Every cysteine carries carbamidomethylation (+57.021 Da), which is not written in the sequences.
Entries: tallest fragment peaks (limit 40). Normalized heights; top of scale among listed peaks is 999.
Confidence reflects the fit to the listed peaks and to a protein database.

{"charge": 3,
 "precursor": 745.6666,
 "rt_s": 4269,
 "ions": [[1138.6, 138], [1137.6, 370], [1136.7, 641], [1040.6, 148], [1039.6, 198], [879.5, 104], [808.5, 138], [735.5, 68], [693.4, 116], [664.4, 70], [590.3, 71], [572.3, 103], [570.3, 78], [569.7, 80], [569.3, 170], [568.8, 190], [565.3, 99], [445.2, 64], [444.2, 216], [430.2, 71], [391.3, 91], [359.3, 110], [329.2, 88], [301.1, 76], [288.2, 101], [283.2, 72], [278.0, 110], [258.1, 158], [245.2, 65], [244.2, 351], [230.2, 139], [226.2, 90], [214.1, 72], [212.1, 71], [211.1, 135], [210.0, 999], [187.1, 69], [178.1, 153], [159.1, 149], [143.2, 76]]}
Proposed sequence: AAASFFSASCVPCADQSSFPK (confident)
Formula: C97H143N25O32S2 | Intensity explained: 47% | Bond coverage: 11 of 20 | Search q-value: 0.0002 | Neutral mass: 2233.978 Da | Order taken from the database: F5-V11, P20-K21
Peak annotations: 1136.7 = y10, 1137.6 = y10 M+1, 244.2 = y2, 1039.6 = y9, 568.8 = y10++, 1040.6 = y9 M+1, 808.5 = y7, 693.4 = y6, 879.5 = y8, 565.3 = y5, 391.3 = y3, 226.2 = y2-H2O, 301.1 = b4, 143.2 = b2, 214.1 = b3, 430.2 = b5-H2O, 664.4 = b7-H2O, 735.5 = b8-H2O

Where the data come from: Enzymatic digestion was performed using trypsin. Which fragmentation method? HCD. The fragment scans are low resolution (about ±0.5 m/z).